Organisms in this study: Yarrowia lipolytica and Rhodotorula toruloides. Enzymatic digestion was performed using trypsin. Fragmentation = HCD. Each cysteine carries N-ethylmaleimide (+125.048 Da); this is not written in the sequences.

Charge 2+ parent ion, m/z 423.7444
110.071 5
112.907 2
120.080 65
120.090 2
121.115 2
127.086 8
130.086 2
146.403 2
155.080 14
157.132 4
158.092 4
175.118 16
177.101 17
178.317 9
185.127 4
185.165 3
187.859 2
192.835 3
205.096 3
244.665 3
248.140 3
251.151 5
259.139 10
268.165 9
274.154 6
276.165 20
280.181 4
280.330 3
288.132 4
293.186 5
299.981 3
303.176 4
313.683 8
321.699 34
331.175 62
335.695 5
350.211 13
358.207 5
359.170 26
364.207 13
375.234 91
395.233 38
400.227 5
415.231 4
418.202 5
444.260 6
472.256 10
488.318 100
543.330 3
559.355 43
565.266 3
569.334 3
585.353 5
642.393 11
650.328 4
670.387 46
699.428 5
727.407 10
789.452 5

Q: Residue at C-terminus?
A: Arginine, i.e. R.

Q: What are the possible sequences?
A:
  GFT(-h2o)AIVTR [fairly confident, 90%]

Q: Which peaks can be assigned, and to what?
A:
- imm. F, 120.080
- int(T(-h2o)A-28), 127.086
- int(T(-h2o)A), 155.080
- int(AI-28), 157.132
- y1-17, 158.092
- y1, 175.118
- a2, 177.101
- int(AI), 185.127
- b2, 205.096
- y4^2+, 244.665
- y2-17, 259.139
- int(T(-h2o)AI), 268.165
- y2, 276.165
- y5^2+, 280.181
- b3, 288.132
- y6^2+, 321.699
- a4, 331.175
- y3-17, 358.207
- b4, 359.170
- y3, 375.234
- y7^2+, 395.233
- parent-17^2+, 415.231
- a5, 444.260
- b5, 472.256
- y4, 488.318
- y5, 559.355
- y6, 642.393
- y7, 789.452

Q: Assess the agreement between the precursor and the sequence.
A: Computed m/z 423.7452, giving -2.0 ppm error.

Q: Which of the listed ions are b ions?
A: b2, b3, b4 and b5.

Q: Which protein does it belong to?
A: BY PROTMAP: gi|472586165|gb|EMS23693.1| transcription factor (Snd1/p100) [Rhodosporidium toruloides NP11] gi|647397749|emb|CDR40985.1| RHTO0S05e10352g1_1 [Rhodosporidium toruloides] (FGENESH: predicted gene_12.290, A0A0K3CKV6, Rhodotorula toruloides), residues 378 to 385; it is shared, with other genes numbering 1.